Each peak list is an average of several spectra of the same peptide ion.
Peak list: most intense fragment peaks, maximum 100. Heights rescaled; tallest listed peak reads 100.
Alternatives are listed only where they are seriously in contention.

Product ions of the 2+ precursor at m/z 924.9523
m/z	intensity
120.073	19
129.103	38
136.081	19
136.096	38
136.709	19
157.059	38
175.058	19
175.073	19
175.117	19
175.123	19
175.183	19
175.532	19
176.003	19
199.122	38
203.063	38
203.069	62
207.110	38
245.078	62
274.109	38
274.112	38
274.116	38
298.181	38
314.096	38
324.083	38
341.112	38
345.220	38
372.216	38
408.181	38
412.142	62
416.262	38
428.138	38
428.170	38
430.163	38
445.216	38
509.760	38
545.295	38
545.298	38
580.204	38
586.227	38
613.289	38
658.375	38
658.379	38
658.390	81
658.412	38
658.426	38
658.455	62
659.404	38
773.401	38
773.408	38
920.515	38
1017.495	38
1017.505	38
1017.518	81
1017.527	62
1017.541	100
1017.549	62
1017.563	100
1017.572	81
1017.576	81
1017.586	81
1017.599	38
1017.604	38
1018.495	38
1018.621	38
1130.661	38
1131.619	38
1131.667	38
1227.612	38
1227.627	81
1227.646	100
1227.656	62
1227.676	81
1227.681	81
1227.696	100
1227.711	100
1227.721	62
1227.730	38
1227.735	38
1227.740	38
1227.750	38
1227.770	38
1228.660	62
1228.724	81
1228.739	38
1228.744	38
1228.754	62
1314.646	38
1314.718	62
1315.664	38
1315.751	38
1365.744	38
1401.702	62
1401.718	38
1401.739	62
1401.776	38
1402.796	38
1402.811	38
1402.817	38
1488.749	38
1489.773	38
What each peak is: 175.117 [y1]; 345.220 [y3]; 416.262 [y4]; 545.298 [y5]; 658.390 [y6]; 773.408 [y7]; 920.515 [y8]; 1017.541 [y9]; 1130.661 [y10]; 1227.676 [y11]; 1314.718 [y12]; 1401.739 [y13]; 1488.749 [y14]; 203.069 [b2]; 274.109 [b3]; 430.163 [b5-H2O]; 175.073 [a2]; 1131.667 [y10+i]; 1489.773 [y14+i]
Call: SDASSSSPLPFDIEAAVR, probability 99%
Theoretical neutral mass: 1847.8901 Da
Share of listed intensity explained: 20%
Residues whose order the peaks leave open: S1-D2, A16-V17

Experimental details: The sample derives from Zea mays. Peptide fragmentation: CID.